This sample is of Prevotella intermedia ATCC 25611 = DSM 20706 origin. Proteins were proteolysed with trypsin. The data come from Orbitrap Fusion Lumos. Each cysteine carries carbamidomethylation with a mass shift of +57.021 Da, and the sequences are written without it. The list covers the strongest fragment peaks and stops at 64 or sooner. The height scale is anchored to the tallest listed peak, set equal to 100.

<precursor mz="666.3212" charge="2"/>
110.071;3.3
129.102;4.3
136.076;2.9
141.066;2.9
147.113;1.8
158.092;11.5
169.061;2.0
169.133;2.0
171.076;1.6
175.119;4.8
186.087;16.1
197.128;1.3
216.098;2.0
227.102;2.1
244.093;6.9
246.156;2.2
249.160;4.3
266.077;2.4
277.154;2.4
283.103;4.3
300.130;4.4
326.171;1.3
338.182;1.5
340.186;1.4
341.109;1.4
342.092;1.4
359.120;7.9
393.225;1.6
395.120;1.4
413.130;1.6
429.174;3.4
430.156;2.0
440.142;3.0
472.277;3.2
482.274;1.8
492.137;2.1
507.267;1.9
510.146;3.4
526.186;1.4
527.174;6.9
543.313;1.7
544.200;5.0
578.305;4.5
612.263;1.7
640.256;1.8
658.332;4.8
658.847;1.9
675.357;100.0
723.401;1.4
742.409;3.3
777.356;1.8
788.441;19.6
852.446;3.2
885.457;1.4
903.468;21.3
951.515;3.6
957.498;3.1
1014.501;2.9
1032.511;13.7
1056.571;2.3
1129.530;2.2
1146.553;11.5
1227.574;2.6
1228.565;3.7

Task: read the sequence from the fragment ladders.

Precursor m/z 666.3212 at 2+ works out to 1330.628 Da neutral mass.

y fragments, read from the C-terminus, starting with one water and one proton (19.018):
y1 175.119: +156.101 = R
y2 246.156: +71.037 = A
y3 393.225: +147.069 = F
y4 507.267: +114.042 = N
y5 578.305: +71.038 = A
y6 675.357: +97.052 = P
y7 788.441: +113.084 = L/I
y8 903.468: +115.027 = D
y9 1032.511: +129.043 = E
y10 1146.553: +114.042 = N
From the last y ion to the whole peptide (MH+): 185.08 = possibly A + N, or G + Q (order not shown)

b ladder as read from the N-terminus, with a proton (1.007) as the base:
b2 186.087: +185.080 = possibly A + N, or G + Q (order not shown)
b3 300.130: +114.043 = N
b4 429.174: +129.044 = E
b5 544.200: +115.026 = D

So far the sequence reads [gap 185.080]NEDLPANFAR, with masses in place of the unread parts. Leu and Ile weigh the same, so both are written L.

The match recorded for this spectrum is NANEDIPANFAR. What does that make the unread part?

NA accounts for the 185.080 gap (calc. 185.080).
Peptide mass: 1330.627 Da (calculated).

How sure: very strong, 99%
Ions assigned:
158.092: a2+
169.061: b2-NH3+
175.119: y1+
186.087: b2+
216.098: int. NE-CO
244.093: int. NE
246.156: y2+
283.103: b3-NH3+
300.130: b3+
326.171: int. DIP
338.182: y6++
341.109: int. NED-H2O
359.120: int. NED
393.225: y3+
429.174: b4+
430.156: int. ANED
507.267: y4+
526.186: b5-H2O+
527.174: b5-NH3+
544.200: b5+
578.305: y5+
640.256: b6-NH3+
658.332: y6-NH3+
675.357: y6+
788.441: y7+
885.457: y8-H2O+
903.468: y8+
1014.501: y9-H2O+
1032.511: y9+
1129.530: y10-NH3+
1146.553: y10+
Likely interfering peptide: LYVSNNVAPEVK (2+), giving y1+ 147.113, b2+ 277.154, y4+ 472.277, y5+ 543.313, y9+ 957.498, y10+ 1056.571